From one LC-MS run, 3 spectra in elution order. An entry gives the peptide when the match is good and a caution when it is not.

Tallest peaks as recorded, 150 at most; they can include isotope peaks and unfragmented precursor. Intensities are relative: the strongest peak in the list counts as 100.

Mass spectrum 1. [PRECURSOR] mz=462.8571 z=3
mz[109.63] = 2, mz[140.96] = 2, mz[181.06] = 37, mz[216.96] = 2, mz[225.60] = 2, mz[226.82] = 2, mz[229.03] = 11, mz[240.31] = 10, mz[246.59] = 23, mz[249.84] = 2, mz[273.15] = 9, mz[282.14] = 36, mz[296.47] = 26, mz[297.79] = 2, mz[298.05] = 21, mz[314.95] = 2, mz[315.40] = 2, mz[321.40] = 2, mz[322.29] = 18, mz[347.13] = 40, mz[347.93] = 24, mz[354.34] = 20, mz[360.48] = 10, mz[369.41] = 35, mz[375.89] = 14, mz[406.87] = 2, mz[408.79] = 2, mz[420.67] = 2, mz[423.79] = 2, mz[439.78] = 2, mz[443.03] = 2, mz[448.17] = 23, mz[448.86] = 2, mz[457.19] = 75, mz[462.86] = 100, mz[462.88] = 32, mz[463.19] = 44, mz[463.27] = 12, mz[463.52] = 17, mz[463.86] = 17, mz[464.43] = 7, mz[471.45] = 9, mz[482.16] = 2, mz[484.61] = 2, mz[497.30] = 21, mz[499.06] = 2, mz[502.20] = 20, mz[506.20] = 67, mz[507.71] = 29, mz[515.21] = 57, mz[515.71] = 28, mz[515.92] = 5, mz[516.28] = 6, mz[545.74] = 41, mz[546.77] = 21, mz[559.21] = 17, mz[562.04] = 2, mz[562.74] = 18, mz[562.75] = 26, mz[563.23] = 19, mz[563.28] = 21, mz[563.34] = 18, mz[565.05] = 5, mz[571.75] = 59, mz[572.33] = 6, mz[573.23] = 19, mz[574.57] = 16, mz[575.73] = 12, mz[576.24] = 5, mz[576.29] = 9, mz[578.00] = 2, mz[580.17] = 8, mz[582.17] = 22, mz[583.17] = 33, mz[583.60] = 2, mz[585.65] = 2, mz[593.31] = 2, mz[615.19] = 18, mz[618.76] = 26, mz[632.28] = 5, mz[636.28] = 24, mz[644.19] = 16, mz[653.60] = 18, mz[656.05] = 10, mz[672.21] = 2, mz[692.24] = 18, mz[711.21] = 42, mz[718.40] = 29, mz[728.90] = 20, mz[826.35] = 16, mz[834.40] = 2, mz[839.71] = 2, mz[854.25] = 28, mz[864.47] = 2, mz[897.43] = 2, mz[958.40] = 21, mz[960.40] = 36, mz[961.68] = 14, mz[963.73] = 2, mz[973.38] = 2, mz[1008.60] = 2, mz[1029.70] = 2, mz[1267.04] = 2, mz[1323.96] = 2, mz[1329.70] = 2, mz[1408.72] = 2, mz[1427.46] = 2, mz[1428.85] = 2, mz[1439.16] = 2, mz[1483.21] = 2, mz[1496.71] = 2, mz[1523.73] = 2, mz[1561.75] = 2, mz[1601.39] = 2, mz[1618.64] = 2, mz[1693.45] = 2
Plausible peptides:
* DELADEIANSSGK and a calcium ion in place of two protons (+37.947 Da), position not fixed by the fragments (moderate)
Matched peaks: 563.28 = y6; 282.14 = y6^2; 515.21 = y10^2; 571.75 = y11^2; 636.28 = y12^2; 582.17 = b5; 711.21 = b6; 506.20 = y10-H2O^2; 562.75 = y11-H2O^2; 563.23 = y11-NH3^2; 457.19 = prec-NH3^3; 462.86 = prec^3; 463.19 = prec^3 13C

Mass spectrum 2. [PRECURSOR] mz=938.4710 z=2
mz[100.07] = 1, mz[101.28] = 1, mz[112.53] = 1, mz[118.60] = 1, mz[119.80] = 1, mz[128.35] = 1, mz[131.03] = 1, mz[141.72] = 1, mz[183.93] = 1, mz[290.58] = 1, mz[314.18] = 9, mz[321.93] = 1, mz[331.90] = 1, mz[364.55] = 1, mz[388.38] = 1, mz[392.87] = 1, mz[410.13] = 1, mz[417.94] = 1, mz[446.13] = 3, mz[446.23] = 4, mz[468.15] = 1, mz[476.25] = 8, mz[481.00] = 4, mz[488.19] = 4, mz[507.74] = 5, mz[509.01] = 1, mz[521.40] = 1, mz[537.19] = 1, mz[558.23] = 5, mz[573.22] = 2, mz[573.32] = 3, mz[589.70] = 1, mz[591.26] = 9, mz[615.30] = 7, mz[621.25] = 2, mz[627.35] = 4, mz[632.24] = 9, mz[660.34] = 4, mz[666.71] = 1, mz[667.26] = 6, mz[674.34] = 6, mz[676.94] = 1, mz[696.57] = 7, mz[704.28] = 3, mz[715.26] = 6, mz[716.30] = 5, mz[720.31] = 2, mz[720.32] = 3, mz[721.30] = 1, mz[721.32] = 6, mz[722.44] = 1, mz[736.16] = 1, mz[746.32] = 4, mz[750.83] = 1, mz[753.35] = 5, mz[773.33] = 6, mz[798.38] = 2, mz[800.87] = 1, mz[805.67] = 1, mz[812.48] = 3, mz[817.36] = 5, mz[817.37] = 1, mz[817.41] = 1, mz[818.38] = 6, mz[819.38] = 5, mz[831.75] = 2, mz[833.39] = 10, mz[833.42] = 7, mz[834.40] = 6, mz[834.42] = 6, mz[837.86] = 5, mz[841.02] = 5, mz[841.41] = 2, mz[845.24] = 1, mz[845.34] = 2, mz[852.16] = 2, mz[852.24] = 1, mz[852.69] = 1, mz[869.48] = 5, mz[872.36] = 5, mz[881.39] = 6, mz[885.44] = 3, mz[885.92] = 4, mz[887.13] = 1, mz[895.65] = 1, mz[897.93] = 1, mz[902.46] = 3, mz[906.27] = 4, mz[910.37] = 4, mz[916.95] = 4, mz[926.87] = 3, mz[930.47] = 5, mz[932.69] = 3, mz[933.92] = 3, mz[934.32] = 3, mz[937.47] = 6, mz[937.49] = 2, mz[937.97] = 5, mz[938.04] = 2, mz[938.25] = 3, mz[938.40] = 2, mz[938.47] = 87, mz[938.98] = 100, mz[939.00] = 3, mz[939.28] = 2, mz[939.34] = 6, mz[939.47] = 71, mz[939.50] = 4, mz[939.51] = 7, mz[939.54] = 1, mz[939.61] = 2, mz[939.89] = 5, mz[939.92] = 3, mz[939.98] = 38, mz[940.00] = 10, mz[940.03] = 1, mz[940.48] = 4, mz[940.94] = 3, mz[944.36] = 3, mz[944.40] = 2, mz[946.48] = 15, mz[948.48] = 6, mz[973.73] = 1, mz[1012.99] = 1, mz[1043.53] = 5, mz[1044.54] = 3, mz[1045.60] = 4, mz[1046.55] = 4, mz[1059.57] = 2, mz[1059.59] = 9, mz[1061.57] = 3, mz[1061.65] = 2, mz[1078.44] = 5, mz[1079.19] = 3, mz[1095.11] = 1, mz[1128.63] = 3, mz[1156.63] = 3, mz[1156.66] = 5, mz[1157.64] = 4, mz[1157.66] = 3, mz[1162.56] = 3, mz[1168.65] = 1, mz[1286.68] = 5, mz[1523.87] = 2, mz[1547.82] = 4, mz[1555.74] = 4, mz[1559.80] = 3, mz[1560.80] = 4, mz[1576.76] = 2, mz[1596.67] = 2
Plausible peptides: no peptide assigned

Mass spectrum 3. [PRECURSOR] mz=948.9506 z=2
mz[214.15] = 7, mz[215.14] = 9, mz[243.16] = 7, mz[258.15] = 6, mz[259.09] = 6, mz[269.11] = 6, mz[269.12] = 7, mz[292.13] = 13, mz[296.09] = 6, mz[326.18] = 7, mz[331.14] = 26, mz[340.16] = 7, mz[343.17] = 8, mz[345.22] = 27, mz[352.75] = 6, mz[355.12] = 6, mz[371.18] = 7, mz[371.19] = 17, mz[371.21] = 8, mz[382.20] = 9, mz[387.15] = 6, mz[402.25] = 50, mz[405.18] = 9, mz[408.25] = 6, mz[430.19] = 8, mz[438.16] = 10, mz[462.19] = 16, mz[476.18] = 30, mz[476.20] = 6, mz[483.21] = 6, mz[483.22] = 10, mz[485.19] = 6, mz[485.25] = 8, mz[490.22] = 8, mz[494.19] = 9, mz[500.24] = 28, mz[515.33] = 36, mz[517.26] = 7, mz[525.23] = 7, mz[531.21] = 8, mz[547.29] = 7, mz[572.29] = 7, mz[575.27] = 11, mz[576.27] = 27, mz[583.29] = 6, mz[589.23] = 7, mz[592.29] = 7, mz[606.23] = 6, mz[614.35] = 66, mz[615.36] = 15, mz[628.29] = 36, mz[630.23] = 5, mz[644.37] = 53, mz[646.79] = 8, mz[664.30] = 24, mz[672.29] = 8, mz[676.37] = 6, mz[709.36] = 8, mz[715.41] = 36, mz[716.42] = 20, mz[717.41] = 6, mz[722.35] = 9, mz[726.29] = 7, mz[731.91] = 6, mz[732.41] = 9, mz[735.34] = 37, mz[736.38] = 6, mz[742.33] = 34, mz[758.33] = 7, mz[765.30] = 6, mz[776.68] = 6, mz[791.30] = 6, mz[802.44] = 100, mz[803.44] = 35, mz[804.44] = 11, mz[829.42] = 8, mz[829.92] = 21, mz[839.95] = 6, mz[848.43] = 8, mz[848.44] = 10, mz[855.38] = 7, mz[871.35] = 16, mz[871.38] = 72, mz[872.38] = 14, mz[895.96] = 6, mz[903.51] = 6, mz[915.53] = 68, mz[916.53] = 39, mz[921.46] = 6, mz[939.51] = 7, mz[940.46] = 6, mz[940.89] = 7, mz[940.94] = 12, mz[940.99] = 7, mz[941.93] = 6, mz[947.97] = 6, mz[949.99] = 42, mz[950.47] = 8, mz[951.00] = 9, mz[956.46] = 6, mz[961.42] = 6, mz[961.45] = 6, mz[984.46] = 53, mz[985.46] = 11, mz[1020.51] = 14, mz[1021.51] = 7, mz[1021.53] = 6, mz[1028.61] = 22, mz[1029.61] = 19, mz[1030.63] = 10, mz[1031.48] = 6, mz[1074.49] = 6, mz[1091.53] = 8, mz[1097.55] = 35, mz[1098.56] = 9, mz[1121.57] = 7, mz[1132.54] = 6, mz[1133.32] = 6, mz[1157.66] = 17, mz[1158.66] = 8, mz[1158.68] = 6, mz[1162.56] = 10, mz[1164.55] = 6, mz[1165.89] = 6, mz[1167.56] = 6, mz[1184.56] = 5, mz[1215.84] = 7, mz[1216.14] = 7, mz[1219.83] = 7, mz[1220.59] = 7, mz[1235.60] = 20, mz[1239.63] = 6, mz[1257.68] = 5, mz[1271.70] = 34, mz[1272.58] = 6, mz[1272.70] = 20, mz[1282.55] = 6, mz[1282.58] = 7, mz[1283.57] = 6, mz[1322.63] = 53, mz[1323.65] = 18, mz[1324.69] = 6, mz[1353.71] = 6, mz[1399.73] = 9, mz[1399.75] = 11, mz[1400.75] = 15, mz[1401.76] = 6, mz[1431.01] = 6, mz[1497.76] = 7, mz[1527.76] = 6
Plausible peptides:
* AVC(+57.02)MLSNTTAIAEAW(+31.99)AR (moderate)
Matched peaks: 664.30 = y5; 735.34 = y6; 848.43 = y7; 1020.51 = y9; 1121.57 = y10; 1235.60 = y11; 1322.63 = y12; 331.14 = b3; 462.19 = b4; 575.27 = b5; 1162.56 = b11; 709.36 = y13-H2O^2; 855.38 = y15-NH3^2; 758.33 = b7-H2O; 961.42 = b9-NH3; 1031.48 = b10-H2O; 1021.51 = y9 13C

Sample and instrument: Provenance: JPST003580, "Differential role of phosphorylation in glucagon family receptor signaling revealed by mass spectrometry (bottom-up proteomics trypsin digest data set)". Source organism: Homo sapiens. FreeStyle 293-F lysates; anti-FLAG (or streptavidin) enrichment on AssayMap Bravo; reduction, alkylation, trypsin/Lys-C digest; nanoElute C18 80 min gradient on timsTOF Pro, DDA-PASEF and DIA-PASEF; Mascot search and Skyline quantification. Recorded for this sample: strain: FreeStyle 293-F; material: cells; treatment: glucagon (1-29); dose: 1 µM; time: 10 min. The proteins were cleaved with trypsin.